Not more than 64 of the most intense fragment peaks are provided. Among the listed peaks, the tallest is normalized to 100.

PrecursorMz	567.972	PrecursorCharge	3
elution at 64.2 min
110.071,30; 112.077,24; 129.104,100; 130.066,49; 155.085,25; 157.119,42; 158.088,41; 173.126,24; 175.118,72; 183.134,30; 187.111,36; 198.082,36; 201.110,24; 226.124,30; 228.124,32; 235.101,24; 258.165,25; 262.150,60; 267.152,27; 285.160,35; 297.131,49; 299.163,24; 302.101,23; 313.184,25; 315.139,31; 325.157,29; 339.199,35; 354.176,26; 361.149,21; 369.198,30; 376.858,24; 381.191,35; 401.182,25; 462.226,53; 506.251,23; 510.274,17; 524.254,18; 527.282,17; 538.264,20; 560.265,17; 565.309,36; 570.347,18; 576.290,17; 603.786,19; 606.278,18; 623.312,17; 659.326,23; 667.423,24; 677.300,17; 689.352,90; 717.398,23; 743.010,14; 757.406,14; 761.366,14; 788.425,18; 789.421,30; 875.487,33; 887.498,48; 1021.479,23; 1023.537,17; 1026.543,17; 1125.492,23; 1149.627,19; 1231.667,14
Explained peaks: 175.118 y1 | 262.150 y2 | 462.226 y4 | 689.352 y6 | 788.425 y7 | 887.498 y8 | 1231.667 y12 | 285.160 b4 | 510.274 b7-H2O | 129.104 a2 | 313.184 int VVN
Peptide call: GVAGVSGSTVVVNLAESR
How sure: good, 90%
Modifications: none
Calculated mass: 1700.9057 Da
Explained intensity: 28%
Cleavages seen: 8 of 17
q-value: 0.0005
Taxon: Corynebacterium glutamicum
Precursor neutral mass: 1700.894 Da

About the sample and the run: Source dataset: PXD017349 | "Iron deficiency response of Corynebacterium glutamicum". Biological source: Corynebacterium glutamicum ATCC 13032. Sample details: strain: ATCC 13032; genotype: wild type; material: cells; medium: glucose minimal medium; time: late exponential phase; treatment: regular iron; dose: 36 µM iron. Digestion of the proteins employed trypsin. The mass spectrometer was TripleTOF 6600.